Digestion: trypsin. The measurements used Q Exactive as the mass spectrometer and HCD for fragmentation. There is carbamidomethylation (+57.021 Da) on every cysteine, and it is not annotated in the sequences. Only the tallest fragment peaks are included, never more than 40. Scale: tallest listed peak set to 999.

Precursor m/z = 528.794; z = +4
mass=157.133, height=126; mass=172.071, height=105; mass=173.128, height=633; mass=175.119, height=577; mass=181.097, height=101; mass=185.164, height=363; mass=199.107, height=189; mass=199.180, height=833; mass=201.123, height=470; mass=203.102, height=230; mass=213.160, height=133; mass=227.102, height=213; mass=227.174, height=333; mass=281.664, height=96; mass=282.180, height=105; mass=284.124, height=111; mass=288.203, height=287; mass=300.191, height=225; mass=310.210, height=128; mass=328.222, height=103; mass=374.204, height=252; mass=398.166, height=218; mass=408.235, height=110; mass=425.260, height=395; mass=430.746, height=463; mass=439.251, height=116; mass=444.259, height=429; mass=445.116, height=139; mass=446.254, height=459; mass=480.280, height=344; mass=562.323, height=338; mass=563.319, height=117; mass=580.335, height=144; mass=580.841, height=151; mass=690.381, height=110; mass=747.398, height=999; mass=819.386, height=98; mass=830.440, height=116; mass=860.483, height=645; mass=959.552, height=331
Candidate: LLTEPEGNVSIVLGQHHIR
Match confidence: 0.99
Runners-up: none
Modifications: none
Molecular formula: C93H154N28O28
Monoisotopic mass: 2111.1487 Da
Intensity explained: 84%
Cleavages seen: 11 of 18
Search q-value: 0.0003
Residues whose order the peaks leave open: E4-V9, S10-I11
Peak identities: {"175.119": "y(1)", "288.203": "y(2)", "425.260": "y(3)", "562.323": "y(4)", "281.664": "y(4) 2+", "690.381": "y(5)", "747.398": "y(6)", "374.204": "y(6) 2+", "860.483": "y(7)", "430.746": "y(7) 2+", "959.552": "y(8)", "480.280": "y(8) 2+", "580.335": "y(10) 2+", "227.174": "b(2)", "328.222": "b(3)", "408.235": "y(3)-NH3", "310.210": "b(3)-H2O", "439.251": "b(4)-H2O", "199.180": "a(2)", "172.071": "int. GN", "173.128": "int. SI-CO", "185.164": "int. IV-CO", "199.107": "int. EP-CO", "201.123": "int. SI", "213.160": "int. IV", "227.102": "int. EP", "282.180": "int. VSI-H2O", "284.124": "int. PEG", "300.191": "int. VSI", "398.166": "int. PEGN", "580.841": "y(10) 2+ 13C"}